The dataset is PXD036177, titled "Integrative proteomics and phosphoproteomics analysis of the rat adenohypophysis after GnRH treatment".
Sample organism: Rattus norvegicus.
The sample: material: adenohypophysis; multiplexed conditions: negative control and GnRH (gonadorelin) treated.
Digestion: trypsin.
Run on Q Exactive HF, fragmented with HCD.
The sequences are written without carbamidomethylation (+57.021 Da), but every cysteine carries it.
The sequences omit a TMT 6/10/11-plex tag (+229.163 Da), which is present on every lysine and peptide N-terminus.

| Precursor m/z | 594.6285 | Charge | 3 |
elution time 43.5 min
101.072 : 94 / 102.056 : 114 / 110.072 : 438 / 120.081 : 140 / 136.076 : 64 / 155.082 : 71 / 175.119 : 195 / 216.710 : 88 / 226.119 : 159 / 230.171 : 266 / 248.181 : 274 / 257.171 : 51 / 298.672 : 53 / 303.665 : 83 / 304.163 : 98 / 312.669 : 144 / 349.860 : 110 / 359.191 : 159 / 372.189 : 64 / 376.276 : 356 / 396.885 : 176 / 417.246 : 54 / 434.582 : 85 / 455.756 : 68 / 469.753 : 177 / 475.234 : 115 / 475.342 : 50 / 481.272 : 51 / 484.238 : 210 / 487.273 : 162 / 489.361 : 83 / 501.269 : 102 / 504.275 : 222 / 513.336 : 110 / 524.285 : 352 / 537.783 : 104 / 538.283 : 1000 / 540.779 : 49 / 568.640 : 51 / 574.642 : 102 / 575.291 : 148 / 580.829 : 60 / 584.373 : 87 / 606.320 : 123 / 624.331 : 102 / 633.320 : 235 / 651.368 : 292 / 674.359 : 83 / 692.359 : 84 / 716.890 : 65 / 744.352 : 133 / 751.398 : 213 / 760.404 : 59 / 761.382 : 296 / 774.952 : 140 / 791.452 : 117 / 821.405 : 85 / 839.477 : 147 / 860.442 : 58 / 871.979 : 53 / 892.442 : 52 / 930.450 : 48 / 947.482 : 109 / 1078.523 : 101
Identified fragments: 175.119 (y1), 575.291 (y5), 674.359 (y6), 692.359 (b3), 821.405 (b4), 892.442 (b5), 101.072 (Q immonium), 102.056 (E immonium), 120.081 (F immonium), 230.171 (intact tag)
Rank 1: WFEEASEVAQSNR (fairly confident, 90%)
Mass error: +3.0 ppm; Backbone bonds with an ion: 6 of 12; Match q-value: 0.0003; Measured neutral mass: 1780.864 Da; Order not shown by the fragments: W1-E3, S6-E7, A9-N12